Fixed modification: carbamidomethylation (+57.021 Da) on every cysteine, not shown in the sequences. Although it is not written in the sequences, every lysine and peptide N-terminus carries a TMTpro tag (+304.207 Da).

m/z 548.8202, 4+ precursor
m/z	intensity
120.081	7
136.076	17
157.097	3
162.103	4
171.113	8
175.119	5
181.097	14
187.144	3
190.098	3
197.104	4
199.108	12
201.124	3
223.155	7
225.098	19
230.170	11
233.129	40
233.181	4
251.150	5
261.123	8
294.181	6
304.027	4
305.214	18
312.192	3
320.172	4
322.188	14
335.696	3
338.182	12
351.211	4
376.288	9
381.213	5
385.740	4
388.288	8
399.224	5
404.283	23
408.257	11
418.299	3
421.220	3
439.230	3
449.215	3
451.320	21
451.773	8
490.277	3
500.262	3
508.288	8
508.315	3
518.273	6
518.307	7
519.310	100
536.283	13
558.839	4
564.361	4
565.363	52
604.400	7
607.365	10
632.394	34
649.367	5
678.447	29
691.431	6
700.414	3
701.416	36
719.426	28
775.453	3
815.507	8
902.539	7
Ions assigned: y1 451.320; y2 565.363; y3 678.447; y4 815.507; y4(2+) 408.257; y5 902.539; y5(2+) 451.773; y6(2+) 508.315; y7(2+) 558.839; y8(2+) 607.365; b1 404.283; b2 519.310; b3 632.394; b4 719.426; b4-18 701.416; a1 376.288; a3 604.400; a4 691.431; PT-28 internal 171.113; PT-18 internal 181.097; SH-28 internal 197.104; PT internal 199.108; LS internal 201.124; HI-28 internal 223.155; SH internal 225.098; PY-28 internal 233.129; HI internal 251.150; PY internal 261.123; PTI-18 internal 294.181; PTI internal 312.192; ISH-18 internal 320.172; ISH internal 338.182; PTIS internal 399.224; TISH internal 439.230; PTISH internal 536.283; PTISHI internal 649.367; immonium Y 136.076; tag ion 305.214
Candidate peptides:
  VDLSPYPTISHINK [99%]
Elemental formula: C88[13C]14H164N20[15N]4O28
Explained intensity: 82%
Cleavages seen: 12 of 13
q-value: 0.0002
Protein: Maleylacetoacetate isomerase (Gstz1, P57113)
Taxon: Rattus norvegicus
Residues the ladder does not order: P5-Y6

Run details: The biological source of the sample is Rattus norvegicus. Recorded for this sample: strain: Wistar (RjHan:WI), male; material: liver; fraction: 1. The protein sample was treated with trypsin for digestion. Data were collected with HCD fragmentation on Q Exactive HF.